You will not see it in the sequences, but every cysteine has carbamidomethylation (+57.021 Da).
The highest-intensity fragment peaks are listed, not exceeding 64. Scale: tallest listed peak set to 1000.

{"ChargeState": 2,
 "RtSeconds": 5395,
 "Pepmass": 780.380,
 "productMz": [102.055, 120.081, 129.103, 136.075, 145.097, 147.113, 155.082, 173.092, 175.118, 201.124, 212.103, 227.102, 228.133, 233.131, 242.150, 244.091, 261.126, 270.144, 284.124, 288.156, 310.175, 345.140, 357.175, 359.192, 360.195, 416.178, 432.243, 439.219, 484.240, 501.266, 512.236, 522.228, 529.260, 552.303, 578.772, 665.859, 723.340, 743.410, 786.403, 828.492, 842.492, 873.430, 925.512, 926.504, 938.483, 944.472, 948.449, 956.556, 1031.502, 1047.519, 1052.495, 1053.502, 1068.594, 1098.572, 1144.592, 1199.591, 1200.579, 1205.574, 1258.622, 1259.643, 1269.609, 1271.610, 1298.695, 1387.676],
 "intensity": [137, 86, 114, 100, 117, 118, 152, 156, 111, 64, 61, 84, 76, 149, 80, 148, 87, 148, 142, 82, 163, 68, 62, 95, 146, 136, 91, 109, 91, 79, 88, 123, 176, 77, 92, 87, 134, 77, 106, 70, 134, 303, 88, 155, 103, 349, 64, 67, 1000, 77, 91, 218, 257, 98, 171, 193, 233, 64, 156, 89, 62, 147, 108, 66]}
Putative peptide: ATENLSASSFLEYK
Posterior probability: 0.99
Modified residues: none
Share of listed intensity explained: 53%
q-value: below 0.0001
Neutral mass: 1558.745 Da
Order not fixed by the main ion series: A1-T2, S9-F10
Fragment ions: y9 1031.502; y8 944.472; y7 873.430; b5 529.260; y10 1144.592; y2 310.175; b2 173.092; y11 1258.622; b2-18 155.082; EN internal 244.091; b3-18 284.124; Imm-E 102.055; b4 416.178; y1 147.113; a2 145.097; y1-18 129.103; y3 439.219; y6 786.403; Imm-Y 136.075; b5-17 512.236; Imm-F 120.081; a5 501.266; y4 552.303; NL internal 228.133; TEN internal 345.140; y12 1387.676; LS internal 201.124; ENL internal 357.175
Probable second peptide in the scan: SSLAFDTLYAEGQR (2+), giving y1 175.118; b3 288.156; b4 359.192; y6 723.340; y9 1052.495

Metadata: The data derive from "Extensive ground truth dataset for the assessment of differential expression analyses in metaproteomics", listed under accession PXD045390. enzyme=trypsin. Which instrument and fragmentation? Orbitrap Exploris 480 and HCD.